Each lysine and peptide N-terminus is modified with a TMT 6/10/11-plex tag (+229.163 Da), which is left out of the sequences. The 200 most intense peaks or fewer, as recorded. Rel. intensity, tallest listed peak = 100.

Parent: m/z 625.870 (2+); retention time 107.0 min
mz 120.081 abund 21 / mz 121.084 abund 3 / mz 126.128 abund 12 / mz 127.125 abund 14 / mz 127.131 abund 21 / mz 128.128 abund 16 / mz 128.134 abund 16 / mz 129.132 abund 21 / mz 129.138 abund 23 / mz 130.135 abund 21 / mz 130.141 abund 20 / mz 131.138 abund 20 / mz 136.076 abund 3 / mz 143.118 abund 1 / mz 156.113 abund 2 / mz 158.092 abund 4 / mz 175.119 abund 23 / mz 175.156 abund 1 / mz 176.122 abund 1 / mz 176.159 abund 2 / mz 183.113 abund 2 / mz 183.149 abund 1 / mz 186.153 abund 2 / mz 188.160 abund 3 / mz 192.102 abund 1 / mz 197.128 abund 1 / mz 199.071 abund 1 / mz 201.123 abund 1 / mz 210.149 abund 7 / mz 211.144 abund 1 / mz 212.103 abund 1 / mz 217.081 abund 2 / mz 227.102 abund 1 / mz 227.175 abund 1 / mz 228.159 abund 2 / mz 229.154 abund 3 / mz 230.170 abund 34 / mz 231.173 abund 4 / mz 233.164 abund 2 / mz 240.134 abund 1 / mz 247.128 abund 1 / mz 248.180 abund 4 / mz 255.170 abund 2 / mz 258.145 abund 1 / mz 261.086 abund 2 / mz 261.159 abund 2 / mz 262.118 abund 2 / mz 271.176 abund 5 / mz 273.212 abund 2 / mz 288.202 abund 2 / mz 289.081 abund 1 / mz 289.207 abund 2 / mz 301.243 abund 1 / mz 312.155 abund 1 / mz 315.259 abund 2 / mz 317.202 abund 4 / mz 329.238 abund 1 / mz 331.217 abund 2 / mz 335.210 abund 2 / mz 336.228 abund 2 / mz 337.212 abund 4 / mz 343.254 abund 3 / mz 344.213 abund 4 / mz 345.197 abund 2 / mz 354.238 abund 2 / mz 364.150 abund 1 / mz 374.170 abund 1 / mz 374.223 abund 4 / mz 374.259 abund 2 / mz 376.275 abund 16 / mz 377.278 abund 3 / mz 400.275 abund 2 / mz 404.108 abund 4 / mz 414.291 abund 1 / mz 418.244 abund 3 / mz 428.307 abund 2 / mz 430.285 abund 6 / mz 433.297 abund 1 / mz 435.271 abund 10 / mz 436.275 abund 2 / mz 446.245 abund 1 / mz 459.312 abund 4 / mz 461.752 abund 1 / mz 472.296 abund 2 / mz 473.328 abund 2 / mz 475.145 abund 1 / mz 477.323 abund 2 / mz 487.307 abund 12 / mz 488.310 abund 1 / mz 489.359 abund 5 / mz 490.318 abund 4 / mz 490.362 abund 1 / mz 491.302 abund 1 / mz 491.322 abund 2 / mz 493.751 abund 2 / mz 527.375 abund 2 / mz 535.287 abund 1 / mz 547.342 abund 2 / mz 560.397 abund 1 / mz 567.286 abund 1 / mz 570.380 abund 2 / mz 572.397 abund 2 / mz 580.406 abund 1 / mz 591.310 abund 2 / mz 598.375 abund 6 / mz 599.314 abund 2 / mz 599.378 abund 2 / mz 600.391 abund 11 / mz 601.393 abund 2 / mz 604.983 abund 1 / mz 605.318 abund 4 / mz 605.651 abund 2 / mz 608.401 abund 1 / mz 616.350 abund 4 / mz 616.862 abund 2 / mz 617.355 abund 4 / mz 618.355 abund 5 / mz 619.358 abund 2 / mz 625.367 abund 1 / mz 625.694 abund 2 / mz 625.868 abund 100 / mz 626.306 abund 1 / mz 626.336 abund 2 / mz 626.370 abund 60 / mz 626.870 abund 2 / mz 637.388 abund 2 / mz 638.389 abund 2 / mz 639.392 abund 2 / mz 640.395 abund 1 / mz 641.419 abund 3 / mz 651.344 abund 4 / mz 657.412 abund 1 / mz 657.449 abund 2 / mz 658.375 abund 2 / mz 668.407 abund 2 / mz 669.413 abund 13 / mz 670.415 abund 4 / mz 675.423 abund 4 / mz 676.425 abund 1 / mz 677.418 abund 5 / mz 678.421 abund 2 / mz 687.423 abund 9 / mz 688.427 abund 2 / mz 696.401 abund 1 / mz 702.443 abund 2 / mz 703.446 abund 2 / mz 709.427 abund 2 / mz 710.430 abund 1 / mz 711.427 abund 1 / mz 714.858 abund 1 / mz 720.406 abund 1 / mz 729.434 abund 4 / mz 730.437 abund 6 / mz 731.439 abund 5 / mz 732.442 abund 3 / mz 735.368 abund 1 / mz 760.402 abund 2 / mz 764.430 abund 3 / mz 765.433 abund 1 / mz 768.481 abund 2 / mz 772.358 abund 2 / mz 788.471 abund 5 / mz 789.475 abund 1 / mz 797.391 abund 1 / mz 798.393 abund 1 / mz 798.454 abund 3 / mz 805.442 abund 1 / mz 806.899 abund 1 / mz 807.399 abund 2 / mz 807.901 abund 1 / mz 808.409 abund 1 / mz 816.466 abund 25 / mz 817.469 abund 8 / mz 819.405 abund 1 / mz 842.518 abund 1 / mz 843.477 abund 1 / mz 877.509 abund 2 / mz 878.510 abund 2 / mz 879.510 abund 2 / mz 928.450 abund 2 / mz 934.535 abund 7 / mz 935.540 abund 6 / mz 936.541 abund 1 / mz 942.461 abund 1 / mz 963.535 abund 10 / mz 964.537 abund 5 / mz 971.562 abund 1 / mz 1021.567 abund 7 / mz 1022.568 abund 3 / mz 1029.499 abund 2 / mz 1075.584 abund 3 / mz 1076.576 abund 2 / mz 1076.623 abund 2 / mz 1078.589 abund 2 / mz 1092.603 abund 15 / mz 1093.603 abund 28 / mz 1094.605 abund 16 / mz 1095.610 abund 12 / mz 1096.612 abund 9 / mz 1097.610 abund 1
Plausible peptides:
  SGLLSEFLR	0.99
Calculated mass: 1249.7233 Da
Intensity explained: 61%
Bond coverage: 8 of 8
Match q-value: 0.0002
Neutral mass: 1249.725 Da
Peak assignments: Imm-F = 120.081 | Imm-F M+1 = 121.084 | tag reporter = 126.128 | tag reporter = 127.125 | tag reporter = 127.131 | tag reporter = 128.128 | tag reporter = 128.134 | tag reporter = 129.132 | tag reporter = 129.138 | tag reporter = 130.135 | tag reporter = 130.141 | tag reporter = 131.138 | y1-NH3 = 158.092 | y1 = 175.119 | y1 M+1 = 176.122 | tag ion = 230.170 | tag ion M+1 = 231.173 | y2-NH3 = 271.176 | y2 = 288.202 | b1 = 317.202 | int(SEF) = 364.150 | b2 = 374.223 | y3-NH3 = 418.244 | y3 = 435.271 | y3 M+1 = 436.275 | a3 = 459.312 | b3 = 487.307 | b3 M+1 = 488.310 | a4 = 572.397 | b4 = 600.391 | b4 M+1 = 601.393 | precursor-H2O 2+ = 616.862 | precursor-NH3 2+ = 617.355 | precursor 2+ = 625.868 | precursor 2+ M+1 = 626.370 | precursor 2+ M+2 = 626.870 | y5 = 651.344 | b5-H2O = 669.413 | b5-H2O M+1 = 670.415 | b5 = 687.423 | b5 M+1 = 688.427 | y6 = 764.430 | y6 M+1 = 765.433 | a6 = 788.471 | a6 M+1 = 789.475 | b6-H2O = 798.454 | b6 = 816.466 | b6 M+1 = 817.469 | y7 = 877.509 | y8 = 934.535 | a7 = 935.540 | a7 M+1 = 936.541 | b7 = 963.535 | b7 M+1 = 964.537 | b8 = 1076.623

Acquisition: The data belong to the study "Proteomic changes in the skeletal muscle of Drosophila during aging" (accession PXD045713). Sample: Drosophila melanogaster. Sample details: run type: fraction series; strain: w1118; material: thorax (skeletal muscle), male; mixed conditions: age 1 week and 8 weeks; fraction: 9. Proteolysis was carried out with trypsin. Instrument: Orbitrap Fusion (fragmentation by HCD).